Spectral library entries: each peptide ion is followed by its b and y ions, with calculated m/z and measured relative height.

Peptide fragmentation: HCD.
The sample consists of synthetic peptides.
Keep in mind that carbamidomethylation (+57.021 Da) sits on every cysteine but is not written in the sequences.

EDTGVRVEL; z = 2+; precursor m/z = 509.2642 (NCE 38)
132.102 38 y1
245.077 18 b2
261.145 1 y2
360.213 1 y3
516.314 51 y4
615.382 33 y5
658.315 6 b6
672.404 100 y6
757.384 4 b7
773.452 64 y7
886.427 4 b8
888.479 16 y8

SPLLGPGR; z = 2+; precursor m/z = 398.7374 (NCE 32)
175.119 7 y1
185.092 31 b2
298.176 27 b3
329.193 13 y3
355.221 10 y7 2+
386.215 99 y4
411.260 3 b4
499.299 100 y5
612.383 62 y6
622.356 1 b7
709.436 3 y7

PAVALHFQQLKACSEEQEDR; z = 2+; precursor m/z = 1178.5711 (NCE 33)
169.097 20 b2
175.119 57 y1
268.166 38 b3
290.146 13 y2
339.203 81 b4
452.287 36 b5
547.247 26 y4
589.346 89 b6
676.290 25 y5
736.414 47 b7
805.332 12 y6
864.473 32 b8
884.402 12 y14 2+
892.364 9 y7
952.931 100 y15 2+
992.531 31 b9
1009.473 34 y16 2+
1044.992 34 y17 2+
1052.395 33 y8
1094.526 22 y18 2+
1105.615 38 b10
1123.432 62 y9
1233.710 7 b11
1251.527 54 y10
1364.611 27 y11
1492.670 28 y12
1620.728 32 y13
1767.797 30 y14

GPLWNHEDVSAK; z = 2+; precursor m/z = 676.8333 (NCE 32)
147.113 66 y1
155.081 100 b2
218.150 34 y2
268.166 44 b3
305.182 49 y3
404.250 54 y4
450.215 7 y8 2+
454.245 8 b4
519.277 35 y5
543.254 30 y9 2+
599.796 21 y10 2+
648.320 68 y6
785.379 59 y7
899.422 91 y8
949.416 41 b8
1048.485 19 b9
1085.501 73 y9
1135.517 9 b10
1198.585 28 y10

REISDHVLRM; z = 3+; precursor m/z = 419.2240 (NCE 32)
150.058 7 y1
286.151 7 b2
306.159 5 y2
328.189 15 y5 2+
369.680 24 b6 2+
399.235 9 b3
419.243 67 y3
429.219 4 y7 2+
486.267 7 b4
518.312 59 y4
601.294 100 b5
655.371 6 y5
738.353 11 b6

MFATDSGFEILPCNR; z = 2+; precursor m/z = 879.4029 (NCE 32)
175.119 10 y1
279.116 29 b2
289.162 3 y2
350.153 13 b3
449.193 4 y3
451.201 3 b4
546.245 100 y4
566.228 3 b5
659.329 36 y5
772.413 20 y6
901.456 21 y7
986.392 3 b9
1048.524 13 y8
1105.546 22 y9
1192.578 23 y10
1307.605 17 y11
1408.653 15 y12
1479.690 11 y13

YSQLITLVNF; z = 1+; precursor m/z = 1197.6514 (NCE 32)
251.103 9 b2
280.129 16 y2
379.161 85 b3
492.245 100 b4
605.329 30 b5
706.377 37 b6
819.461 11 b7
918.529 10 b8

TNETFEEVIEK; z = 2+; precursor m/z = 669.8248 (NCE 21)
147.113 13 y1
216.098 93 b2
276.155 23 y2
345.140 58 b3
389.239 24 y3
446.188 30 b4
488.308 13 y4
497.758 2 y8 2+
562.280 8 y9 2+
593.257 9 b5
617.350 22 y5
619.301 15 y10 2+
722.299 6 b6
746.393 52 y6
851.342 5 b7
893.461 95 y7
950.410 8 b8
994.509 92 y8
1063.494 7 b9
1123.552 100 y9
1192.537 6 b10
1237.595 2 y10

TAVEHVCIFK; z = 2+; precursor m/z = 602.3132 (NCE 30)
147.113 41 y1
173.092 100 b2
272.160 28 b3
294.181 44 y2
399.184 8 b7 2+
401.203 7 b4
402.215 39 y6 2+
407.265 7 y3
455.726 2 b8 2+
466.737 22 y7 2+
516.271 86 y8 2+
538.262 23 b5
551.789 39 y9 2+
567.296 43 y4
637.330 21 b6
666.364 42 y5
797.361 31 b7
803.423 69 y6
910.445 30 b8
932.466 73 y7
1031.534 44 y8
1057.514 12 b9
1102.571 3 y9

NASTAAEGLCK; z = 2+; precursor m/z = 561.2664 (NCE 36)
147.113 12 y1
186.087 71 b2
273.119 8 b3
307.143 100 y2
420.228 18 y3
477.249 68 y4
606.292 39 y5
677.329 61 y6
748.366 51 y7
849.413 40 y8
936.445 62 y9
1007.483 3 y10